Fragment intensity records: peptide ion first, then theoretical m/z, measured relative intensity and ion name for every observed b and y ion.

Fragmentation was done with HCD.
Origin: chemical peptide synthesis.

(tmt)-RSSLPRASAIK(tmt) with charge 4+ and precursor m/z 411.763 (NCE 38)
193.639 9 b_1²⁺
280.671 7 b_3²⁺
309.529 8 b_6³⁺
337.213 12 b_4²⁺
376.276 100 y_1
385.740 2 b_5²⁺
385.898 5 b_9³⁺
423.593 3 b_10³⁺
486.314 26 y_7²⁺
489.360 30 y_2
560.397 8 y_3
578.343 17 b_9²⁺
586.372 6 y_9²⁺
629.888 6 y_10²⁺
634.885 9 b_10²⁺
647.429 6 y_4
673.419 3 b_4
718.466 4 y_5

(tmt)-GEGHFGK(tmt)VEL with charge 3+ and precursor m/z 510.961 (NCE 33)
132.102 3 y_1
261.145 1 y_2
287.192 1 b_1
305.661 100 b_4²⁺
360.213 1 y_3
379.195 19 b_5²⁺
407.706 21 b_6²⁺
416.234 15 b_2
461.284 15 y_6²⁺
473.256 90 b_3
529.813 4 y_7²⁺
558.324 5 y_8²⁺
586.335 14 b_7²⁺
610.315 58 b_4
622.845 3 y_9²⁺
635.869 4 b_8²⁺
700.390 3 b_9²⁺
717.471 7 y_4
774.492 41 y_5
921.561 25 y_6

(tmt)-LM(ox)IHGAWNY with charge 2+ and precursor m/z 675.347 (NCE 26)
182.081 3 y_1
296.124 11 y_2
370.720 7 b_4²⁺
399.231 20 b_5²⁺
434.749 51 b_6²⁺
482.203 11 y_3
490.290 5 b_2
527.789 41 b_7²⁺
584.810 100 b_8²⁺
603.374 10 b_3
610.262 3 y_5
740.433 27 b_4
747.321 7 y_6
797.454 9 b_5
868.491 30 b_6
1054.571 10 b_7

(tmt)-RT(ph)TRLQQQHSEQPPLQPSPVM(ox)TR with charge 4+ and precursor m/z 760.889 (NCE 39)
175.119 26 y_1
276.167 15 y_2
310.165 24 y_5²⁺
386.271 14 b_1
402.208 6 y_7²⁺
423.202 10 y_3
441.236 10 b_8³⁺
486.922 10 b_9³⁺
515.933 20 b_10³⁺
522.270 8 y_4
533.292 7 b_6²⁺
558.947 35 b_11³⁺
597.321 13 b_7²⁺
601.634 65 b_12³⁺
619.323 60 y_5
619.832 30 y_11²⁺
633.984 21 b_13³⁺
661.351 44 b_8²⁺
706.355 18 y_6
729.880 22 b_9²⁺
803.408 100 y_7
824.434 15 b_4
837.917 25 b_11²⁺
901.947 39 b_12²⁺
931.467 12 y_8
1141.603 7 y_10

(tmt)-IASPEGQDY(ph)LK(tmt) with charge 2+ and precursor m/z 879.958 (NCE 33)
343.254 94 b_1
376.276 68 y_1
414.291 89 b_2
489.360 18 y_2
501.323 100 b_3
598.376 4 b_4
629.800 5 y_8²⁺
727.419 23 b_5
732.389 40 y_3
784.440 9 b_6
847.416 10 y_4
912.499 7 b_7
1027.526 16 b_8
1032.496 17 y_6
1258.592 19 y_8
1345.624 5 y_9
1416.661 6 y_10